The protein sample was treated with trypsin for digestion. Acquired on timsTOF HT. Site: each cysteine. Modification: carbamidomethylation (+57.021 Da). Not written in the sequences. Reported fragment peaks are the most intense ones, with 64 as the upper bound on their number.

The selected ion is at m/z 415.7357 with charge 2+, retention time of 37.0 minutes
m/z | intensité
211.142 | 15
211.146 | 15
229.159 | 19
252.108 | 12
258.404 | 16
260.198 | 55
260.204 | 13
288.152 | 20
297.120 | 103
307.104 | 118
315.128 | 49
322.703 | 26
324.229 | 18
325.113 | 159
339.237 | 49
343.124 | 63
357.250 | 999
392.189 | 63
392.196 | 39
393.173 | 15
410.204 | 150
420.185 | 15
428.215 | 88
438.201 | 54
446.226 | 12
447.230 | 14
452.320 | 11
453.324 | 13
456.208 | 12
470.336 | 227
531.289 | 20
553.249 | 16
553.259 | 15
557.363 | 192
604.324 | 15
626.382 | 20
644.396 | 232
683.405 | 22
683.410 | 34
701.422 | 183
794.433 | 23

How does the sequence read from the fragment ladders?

The 2+ precursor ion, m/z 415.7357, has neutral mass 829.457 Da.

Starting from water plus a proton (19.018), the y series reads from the C-terminus:
y2 260.198: +241.180 = a gap (could be K + L/I, in either order)
y3 357.250: +97.052 = P
y4 470.336: +113.086 = L/I
y5 557.363: +87.027 = S
y6 644.396: +87.033 = S
y7 701.422: +57.026 = G
MH+ - last y ion: 129.04 = E

Putting the steps together: EGSSLP(241.180 Da). This is not a full sequence. I and L are not distinguished.

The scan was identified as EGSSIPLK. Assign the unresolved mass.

241.180: LK, 241.179 by calculation
Peptide mass: 829.455 Da (calculated).

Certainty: near certain
Labelled peaks: 357.250 is y3+ | 644.396 is y6+ | 470.336 is y4+ | 557.363 is y5+ | 701.422 is y7+ | 343.124 is b4-H2O+ | 260.198 is y2+ | 339.237 is y3-H2O+ | 683.410 is y7-H2O+ | 322.703 is y6++ | 626.382 is y6-H2O+ | 324.229 is IPL internal | 553.259 is b6-H2O+ | 456.208 is b5-H2O+ | 452.320 is y4-H2O+